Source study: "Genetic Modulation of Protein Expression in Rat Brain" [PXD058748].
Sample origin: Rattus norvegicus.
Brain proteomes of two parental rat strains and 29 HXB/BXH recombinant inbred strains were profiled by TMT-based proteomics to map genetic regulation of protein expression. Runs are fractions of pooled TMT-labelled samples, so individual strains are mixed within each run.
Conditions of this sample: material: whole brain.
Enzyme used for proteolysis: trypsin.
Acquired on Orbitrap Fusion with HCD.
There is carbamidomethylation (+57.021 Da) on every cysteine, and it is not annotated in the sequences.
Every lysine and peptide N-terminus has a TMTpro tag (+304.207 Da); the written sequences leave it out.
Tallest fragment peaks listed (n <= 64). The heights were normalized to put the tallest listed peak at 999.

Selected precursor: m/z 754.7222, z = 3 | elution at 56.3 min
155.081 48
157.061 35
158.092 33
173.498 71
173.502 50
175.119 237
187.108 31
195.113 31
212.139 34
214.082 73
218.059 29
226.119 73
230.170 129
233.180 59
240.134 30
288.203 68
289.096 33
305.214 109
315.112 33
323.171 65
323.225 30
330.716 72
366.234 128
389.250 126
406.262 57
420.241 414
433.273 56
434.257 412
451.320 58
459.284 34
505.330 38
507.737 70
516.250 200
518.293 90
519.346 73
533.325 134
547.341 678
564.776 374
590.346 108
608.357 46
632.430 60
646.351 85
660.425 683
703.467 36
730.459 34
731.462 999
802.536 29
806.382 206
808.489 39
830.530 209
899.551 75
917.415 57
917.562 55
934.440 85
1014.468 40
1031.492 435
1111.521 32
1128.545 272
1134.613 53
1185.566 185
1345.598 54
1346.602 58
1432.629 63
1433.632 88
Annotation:
y1 +R	175.119
y2 +I	288.203
y3 +T	389.250
y4 +E	518.293
y5 +Q	646.351
y6 +C	806.382
y7 +Q	934.440
y8 +P	1031.492
y8(2+)	516.250
y9 +P	1128.545
y9(2+)	564.776
y10 +G	1185.566
y11 +C	1345.598
y12 +S	1432.629
b1 +E	434.257
b2 +I	547.341
b3 +I	660.425
b4 +A	731.462
b5 +V	830.530
b6 +S	917.562
b8 +CG	1134.613
y1-NH3	158.092
y7-NH3	917.415
y8-NH3	1014.468
y8-NH3(2+)	507.737
y9-NH3	1111.521
b6-H2O	899.551
a1	406.262
a2	519.346
a3	632.430
a4	703.467
a5	802.536
GP internal	155.081
VS internal	187.108
PP internal	195.113
CG internal	218.059
PQ internal	226.119
QC internal	289.096
CGP internal	315.112
PPQ internal	323.171
intact tag	305.214
y11 isotope	1346.602
y12 isotope	1433.632
Matches:
- EIIAVSCGPPQCQETIR [firm, 99%]
Modified residues: only the fixed ones
Intensity explained: 80%
Cleavages seen: 16 of 16
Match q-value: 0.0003
Protein match: Electron transfer flavoprotein subunit beta (Etfb, Q68FU3)
Organism: Rattus norvegicus
Measured neutral mass: 2261.145 Da
Order taken from the database: none